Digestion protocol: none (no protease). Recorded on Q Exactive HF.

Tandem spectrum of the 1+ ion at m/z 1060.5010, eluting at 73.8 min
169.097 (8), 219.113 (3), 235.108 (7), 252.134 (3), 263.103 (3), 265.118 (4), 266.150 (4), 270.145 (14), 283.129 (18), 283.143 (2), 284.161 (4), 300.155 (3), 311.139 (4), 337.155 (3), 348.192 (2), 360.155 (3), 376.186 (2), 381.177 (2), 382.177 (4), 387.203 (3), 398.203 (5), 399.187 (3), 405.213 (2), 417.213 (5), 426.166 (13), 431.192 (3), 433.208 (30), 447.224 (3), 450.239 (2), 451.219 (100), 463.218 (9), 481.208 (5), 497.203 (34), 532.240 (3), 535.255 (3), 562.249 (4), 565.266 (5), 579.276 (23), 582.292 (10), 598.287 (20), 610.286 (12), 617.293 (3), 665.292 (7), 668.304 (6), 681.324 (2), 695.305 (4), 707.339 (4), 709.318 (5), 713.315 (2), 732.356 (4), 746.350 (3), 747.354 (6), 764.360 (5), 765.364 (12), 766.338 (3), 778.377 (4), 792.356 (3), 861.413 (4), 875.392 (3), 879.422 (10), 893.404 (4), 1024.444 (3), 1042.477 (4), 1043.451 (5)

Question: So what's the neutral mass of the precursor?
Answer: With 1.00728 as the proton mass, (m/z − 1.00728) × 1 = 1059.494 Da.

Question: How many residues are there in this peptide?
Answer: 9 residues in total.

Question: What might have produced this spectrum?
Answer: YAIDFPATY (confidence 99%)

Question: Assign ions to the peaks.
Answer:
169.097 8 internal PA
219.113 3 unknown
235.108 7 b2
252.134 3 internal PAT-H2O
263.103 3 internal DF
265.118 4 y2-H2O
266.150 4 unknown
270.145 14 internal PAT
283.129 18 y2
283.143 2 unknown
284.161 4 unknown
300.155 3 internal AID
311.139 4 unknown
337.155 3 unknown
348.192 2 b3
360.155 3 internal DFP
376.186 2 internal IDF
381.177 2 unknown
382.177 4 unknown
387.203 3 unknown
398.203 5 unknown
399.187 3 unknown
405.213 2 unknown
417.213 5 internal FPAT
426.166 13 unknown
431.192 3 internal DFPA
433.208 30 y4-H2O
447.224 3 internal AIDF
450.239 2 unknown
451.219 100 y4
463.218 9 b4
481.208 5 unknown
497.203 34 unknown
532.240 3 unknown
535.255 3 unknown
562.249 4 unknown
565.266 5 unknown
579.276 23 unknown
582.292 10 a5
598.287 20 y5
610.286 12 b5
617.293 3 unknown
665.292 7 unknown
668.304 6 unknown
681.324 2 unknown
695.305 4 y6-H2O
707.339 4 b6
709.318 5 unknown
713.315 2 y6
732.356 4 unknown
746.350 3 unknown
747.354 6 unknown
764.360 5 unknown
765.364 12 unknown
766.338 3 unknown
778.377 4 b7
792.356 3 unknown
861.413 4 b8-H2O
875.392 3 unknown
879.422 10 b8
893.404 4 unknown
1024.444 3 unknown
1042.477 4 unknown
1043.451 5 unknown

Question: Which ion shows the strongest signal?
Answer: The ion observed at m/z 451.219 is y4. It represents the last 4 residues (PATY), charge 1+.